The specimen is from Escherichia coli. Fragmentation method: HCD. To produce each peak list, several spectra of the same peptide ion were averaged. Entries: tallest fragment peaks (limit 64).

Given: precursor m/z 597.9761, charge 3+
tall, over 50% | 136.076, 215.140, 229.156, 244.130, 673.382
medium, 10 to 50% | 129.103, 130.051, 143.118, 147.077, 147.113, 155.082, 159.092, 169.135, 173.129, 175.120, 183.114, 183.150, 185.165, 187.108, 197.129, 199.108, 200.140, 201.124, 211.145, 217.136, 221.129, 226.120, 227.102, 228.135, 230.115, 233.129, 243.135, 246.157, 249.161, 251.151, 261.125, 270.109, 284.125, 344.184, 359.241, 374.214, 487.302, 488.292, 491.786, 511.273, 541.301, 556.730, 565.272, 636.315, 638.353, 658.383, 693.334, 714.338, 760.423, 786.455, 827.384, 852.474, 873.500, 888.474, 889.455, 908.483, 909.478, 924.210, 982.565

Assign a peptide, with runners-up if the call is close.
VHAGEAAGPESIWQAIR
Probability: 0.99
Not ruled out: none found

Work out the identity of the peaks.
y1 (175.120), y3 (359.241), y4 (487.302), y5 (673.382), y6 (786.455), y7 (873.500), b6 (565.272), b7 (636.315), b8 (693.334), y9-H2O++ (541.301), int(AGP) (226.120), int(GPE) (284.125), imm. W (159.092)